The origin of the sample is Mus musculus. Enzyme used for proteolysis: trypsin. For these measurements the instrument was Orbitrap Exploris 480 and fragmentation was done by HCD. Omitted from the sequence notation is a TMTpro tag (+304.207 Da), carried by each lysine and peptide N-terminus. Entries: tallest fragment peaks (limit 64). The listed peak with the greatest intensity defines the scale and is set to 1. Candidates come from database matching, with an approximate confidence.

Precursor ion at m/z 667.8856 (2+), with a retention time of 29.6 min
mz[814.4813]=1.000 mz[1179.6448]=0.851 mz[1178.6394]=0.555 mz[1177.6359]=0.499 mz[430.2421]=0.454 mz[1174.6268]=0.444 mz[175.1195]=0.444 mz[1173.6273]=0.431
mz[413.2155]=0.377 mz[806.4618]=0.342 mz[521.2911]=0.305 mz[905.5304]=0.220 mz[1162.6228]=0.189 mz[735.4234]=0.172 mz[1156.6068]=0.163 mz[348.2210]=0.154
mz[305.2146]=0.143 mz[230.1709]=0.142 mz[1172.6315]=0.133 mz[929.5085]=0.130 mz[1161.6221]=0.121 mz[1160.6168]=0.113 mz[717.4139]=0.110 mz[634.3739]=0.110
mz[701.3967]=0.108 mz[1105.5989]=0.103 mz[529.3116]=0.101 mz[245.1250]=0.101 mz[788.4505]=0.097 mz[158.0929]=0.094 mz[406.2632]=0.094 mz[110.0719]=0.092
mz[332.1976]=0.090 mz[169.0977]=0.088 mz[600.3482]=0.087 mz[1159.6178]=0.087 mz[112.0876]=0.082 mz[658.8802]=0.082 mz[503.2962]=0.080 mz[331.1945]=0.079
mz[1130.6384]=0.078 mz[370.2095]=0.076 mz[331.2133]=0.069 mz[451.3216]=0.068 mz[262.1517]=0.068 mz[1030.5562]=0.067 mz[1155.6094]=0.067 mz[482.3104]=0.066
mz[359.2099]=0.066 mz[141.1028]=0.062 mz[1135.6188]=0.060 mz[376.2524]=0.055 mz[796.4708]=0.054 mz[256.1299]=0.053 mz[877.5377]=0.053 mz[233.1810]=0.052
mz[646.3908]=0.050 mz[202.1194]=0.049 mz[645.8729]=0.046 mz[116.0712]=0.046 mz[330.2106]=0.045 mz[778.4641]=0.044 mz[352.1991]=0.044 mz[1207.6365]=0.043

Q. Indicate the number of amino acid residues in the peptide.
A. It contains 10 residues.

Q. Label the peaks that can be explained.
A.
imm. R-NH3 112.0876
int(PA-CO) 141.1028
y1-NH3 158.0929
int(PA) 169.0977
y1 175.1195
y2-NH3 245.1250
int(PAS) 256.1299
y2 262.1517
intact tag 305.2146
b1 406.2632
y4-NH3 413.2155
y4 430.2421
b2 521.2911
y5 529.3116
y6 600.3482
b3 634.3739
precursor-H2O^2 658.8802
y7 701.3967
b4-H2O 717.4139
b4 735.4234
a5 778.4641
b5-H2O 788.4505
y8-H2O 796.4708
b5 806.4618
y8 814.4813
a6 877.5377
b6 905.5304
y9 929.5085

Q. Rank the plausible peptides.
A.
  TDLTAVPASR - 0.99

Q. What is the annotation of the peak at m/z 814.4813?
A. The annotation at m/z 814.4813 is y8, which stands for the last 8 residues (LTAVPASR), charge 1+.

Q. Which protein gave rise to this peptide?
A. Isovaleryl-CoA dehydrogenase, mitochondrial (Ivd, Q9JHI5), residues 212 to 221.

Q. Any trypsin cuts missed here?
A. None were missed.